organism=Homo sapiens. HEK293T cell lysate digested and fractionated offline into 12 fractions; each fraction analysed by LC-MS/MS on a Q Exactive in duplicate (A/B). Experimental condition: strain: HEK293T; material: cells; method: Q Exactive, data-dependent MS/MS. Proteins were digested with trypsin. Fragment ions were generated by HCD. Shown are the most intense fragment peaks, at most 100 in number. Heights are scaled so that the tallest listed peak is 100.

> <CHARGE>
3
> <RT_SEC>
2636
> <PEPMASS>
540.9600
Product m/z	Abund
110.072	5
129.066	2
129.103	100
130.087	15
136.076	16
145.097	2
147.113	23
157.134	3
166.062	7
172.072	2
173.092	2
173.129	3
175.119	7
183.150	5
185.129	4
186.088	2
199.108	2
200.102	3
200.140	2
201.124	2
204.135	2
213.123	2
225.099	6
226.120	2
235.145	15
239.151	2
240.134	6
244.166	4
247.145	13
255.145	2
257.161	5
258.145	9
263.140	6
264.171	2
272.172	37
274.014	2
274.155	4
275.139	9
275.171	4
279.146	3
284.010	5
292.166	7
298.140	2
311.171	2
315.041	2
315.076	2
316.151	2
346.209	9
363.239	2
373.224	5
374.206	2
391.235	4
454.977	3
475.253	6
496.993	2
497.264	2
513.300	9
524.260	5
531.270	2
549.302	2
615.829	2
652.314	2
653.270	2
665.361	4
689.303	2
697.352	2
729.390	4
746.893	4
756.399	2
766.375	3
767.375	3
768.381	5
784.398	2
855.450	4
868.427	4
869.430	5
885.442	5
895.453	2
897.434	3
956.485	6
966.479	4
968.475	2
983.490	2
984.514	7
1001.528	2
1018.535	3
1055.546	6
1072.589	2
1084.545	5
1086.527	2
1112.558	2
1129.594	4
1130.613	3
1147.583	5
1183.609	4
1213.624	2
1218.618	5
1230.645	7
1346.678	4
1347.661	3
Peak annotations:
m/z 147.113: y1
m/z 275.171: y2
m/z 346.209: y3
m/z 475.253: y4
m/z 1129.594: y10
m/z 1230.645: y11
m/z 615.829: y11(2+)
m/z 665.361: y12(2+)
m/z 746.893: y13(2+)
m/z 292.166: b2
m/z 391.235: b3
m/z 549.302: b5
m/z 129.103: y1-18
m/z 130.087: y1-17
m/z 257.161: y2-18
m/z 258.145: y2-17
m/z 984.514: y8-17
m/z 1055.546: y9-17
m/z 1213.624: y11-17
m/z 274.155: b2-18
m/z 275.139: b2-17
m/z 373.224: b3-18
m/z 374.206: b3-17
m/z 264.171: a2
m/z 363.239: a3
m/z 136.076: imm(Y)
Likeliest peptide: KYVTGAQRLEEAQK, 0.90
PTMs: none | Chemical formula: C70H117N21O23 | Theoretical neutral mass: 1619.8631 Da | Error: -3.0 ppm | Intensity explained: 47% | Protein: Centromere/kinetochore protein zw10 homolog (ZW10, O43264) | Position in protein: 130-143 | Organism: Homo sapiens | Measured neutral mass: 1619.858 Da | Order not fixed by the main ion series: A6-E10